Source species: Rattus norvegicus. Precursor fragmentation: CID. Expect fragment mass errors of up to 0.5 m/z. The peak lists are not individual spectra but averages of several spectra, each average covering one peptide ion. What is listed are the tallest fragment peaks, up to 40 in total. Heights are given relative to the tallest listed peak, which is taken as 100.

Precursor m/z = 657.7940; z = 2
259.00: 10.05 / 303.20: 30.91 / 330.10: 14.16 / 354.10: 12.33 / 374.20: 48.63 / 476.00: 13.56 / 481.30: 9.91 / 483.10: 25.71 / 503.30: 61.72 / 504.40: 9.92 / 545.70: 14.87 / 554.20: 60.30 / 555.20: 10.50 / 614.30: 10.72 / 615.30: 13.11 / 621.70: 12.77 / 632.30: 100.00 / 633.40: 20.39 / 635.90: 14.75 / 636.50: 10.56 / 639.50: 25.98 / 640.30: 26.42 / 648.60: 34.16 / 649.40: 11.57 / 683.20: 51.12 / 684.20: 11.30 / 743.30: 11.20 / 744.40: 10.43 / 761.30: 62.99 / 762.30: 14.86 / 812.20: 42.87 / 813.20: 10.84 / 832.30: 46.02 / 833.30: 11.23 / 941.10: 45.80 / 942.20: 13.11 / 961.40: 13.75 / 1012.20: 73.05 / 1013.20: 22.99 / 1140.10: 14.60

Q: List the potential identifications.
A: Q[Gln->pyro-Glu]LEEAEEEAQR - very strong, 99%

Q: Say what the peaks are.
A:
y2	303.20
y3	374.20
y4	503.30
y5	632.30
y6	761.30
y7	832.30
y8	961.40
y8^2+	481.30
y9^2+	545.70
b3	354.10
b4	483.10
b5	554.20
b6	683.20
b7	812.20
b8	941.10
b9	1012.20
y5-18	614.30
y5-17	615.30
y6-18	743.30
parent-18^2+	648.60
y4 iso1	504.40
b5 iso1	555.20
y5 iso1	633.40
b6 iso1	684.20
y6 iso1	762.30
b7 iso1	813.20
y7 iso1	833.30
b8 iso1	942.20
b9 iso1	1013.20

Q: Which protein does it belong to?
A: Myosin-9 (Myh9, Q62812), residues 1879 to 1889.